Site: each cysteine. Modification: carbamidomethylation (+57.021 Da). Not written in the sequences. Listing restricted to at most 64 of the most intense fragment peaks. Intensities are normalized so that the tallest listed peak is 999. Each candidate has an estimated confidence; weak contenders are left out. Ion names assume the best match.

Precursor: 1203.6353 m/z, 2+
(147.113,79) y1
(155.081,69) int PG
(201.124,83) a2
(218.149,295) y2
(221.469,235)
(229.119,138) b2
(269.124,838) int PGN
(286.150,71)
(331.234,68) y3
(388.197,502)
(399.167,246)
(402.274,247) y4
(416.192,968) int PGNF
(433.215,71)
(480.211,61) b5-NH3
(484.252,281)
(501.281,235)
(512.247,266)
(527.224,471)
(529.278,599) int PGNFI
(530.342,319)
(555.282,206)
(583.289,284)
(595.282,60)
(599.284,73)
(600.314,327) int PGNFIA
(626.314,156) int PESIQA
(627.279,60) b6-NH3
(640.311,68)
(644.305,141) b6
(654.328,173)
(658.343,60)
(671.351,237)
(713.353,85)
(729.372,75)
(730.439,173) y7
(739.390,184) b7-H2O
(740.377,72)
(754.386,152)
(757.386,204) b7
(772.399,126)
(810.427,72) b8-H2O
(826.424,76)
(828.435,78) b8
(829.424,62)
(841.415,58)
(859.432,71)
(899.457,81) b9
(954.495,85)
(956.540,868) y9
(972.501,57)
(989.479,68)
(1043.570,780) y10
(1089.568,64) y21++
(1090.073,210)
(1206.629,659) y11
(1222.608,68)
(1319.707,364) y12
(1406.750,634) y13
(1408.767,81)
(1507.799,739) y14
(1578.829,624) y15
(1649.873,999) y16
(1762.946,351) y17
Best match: VEPGNFIAATSLYSPESIQAIAK [0.99]
Error: +3.4 ppm; Bonds covered: 15 of 22; Protein: D-beta-hydroxybutyrate dehydrogenase, mitochondrial (BDH1, Q02338); Position in protein: 236-258; Organism: Homo sapiens; Observed mass: 2405.256 Da; Residues the ladder does not order: V1-E2, P3-F6, P15-E16, S17-Q19

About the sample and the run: Sampled organism(s): Homo sapiens. The sample: material: liver tissue; method: LC-MS/MS, Q Exactive HF. The fragmentation method was HCD.